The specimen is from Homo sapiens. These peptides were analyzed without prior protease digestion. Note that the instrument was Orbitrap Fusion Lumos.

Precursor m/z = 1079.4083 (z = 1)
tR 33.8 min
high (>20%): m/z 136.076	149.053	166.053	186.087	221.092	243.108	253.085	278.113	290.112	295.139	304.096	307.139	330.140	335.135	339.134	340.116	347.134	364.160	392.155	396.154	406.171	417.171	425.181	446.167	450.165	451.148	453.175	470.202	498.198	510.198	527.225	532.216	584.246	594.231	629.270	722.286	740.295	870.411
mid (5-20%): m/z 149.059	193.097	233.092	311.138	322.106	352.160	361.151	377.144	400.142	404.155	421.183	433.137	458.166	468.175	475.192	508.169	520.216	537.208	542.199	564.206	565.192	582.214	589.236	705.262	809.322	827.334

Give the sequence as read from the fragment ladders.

The neutral mass calculated from the precursor m/z 1079.4083 and charge 1+ is 1078.401 Da.

y series from the C-terminal end, starting value H2O + H+ (19.018):
y1 166.053: +147.035 = M(+15.99)
y2 253.085: +87.032 = S
y3 340.116: +87.031 = S
y4 468.175: +128.059 = Q
y 582.214: +114.039 = a gap consistent with N, or G + G
The gap from the last y ion to the whole peptide (MH+) is 497.19, which corresponds to a gap that this step does not resolve

In the b series, reading runs from the N-terminus and begins at a proton (1.007):
b2 221.092: +220.085 = a gap that may be G + Y (this step gives no order)
b3 278.113: +57.021 = G
b4 335.135: +57.022 = G
b5 498.198: +163.063 = Y
b 740.295: +242.097 = a gap that may be N + Q (this step gives no order)
b 827.334: +87.039 = S
From the final b ion to the full peptide (MH+, water subtracted): 234.06 = a gap that may be C + M, or M(+15.99) + S (this step gives no order)

Putting the steps together: {220.085}GGY{114.039}QSSM[+15.9949]. This is not a full sequence.

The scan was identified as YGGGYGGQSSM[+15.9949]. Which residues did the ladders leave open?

Gap 220.085 -> YG (220.085)
Gap 114.039 -> GG (114.043)
The peptide's calculated mass is 1078.403 Da.

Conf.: near certain, 99%
Fragment matches: 166.053 y1 | 253.085 y2 | 340.116 y3 | 468.175 y4 | 582.214 y6 | 221.092 b2 | 278.113 b3 | 335.135 b4 | 498.198 b5 | 740.295 b8 | 827.334 b9 | 322.106 y3-H2O | 450.165 y4-H2O | 508.169 y5-NH3 | 564.206 y6-H2O | 565.192 y6-NH3 | 537.208 b6-H2O | 594.231 b7-H2O | 722.286 b8-H2O | 809.322 b9-H2O | 193.097 a2 | 307.139 a4 | 470.202 a5 | 243.108 int(GGQ) | 330.140 int(GGQS) | 406.171 int(YGGQ) | 136.076 Y immonium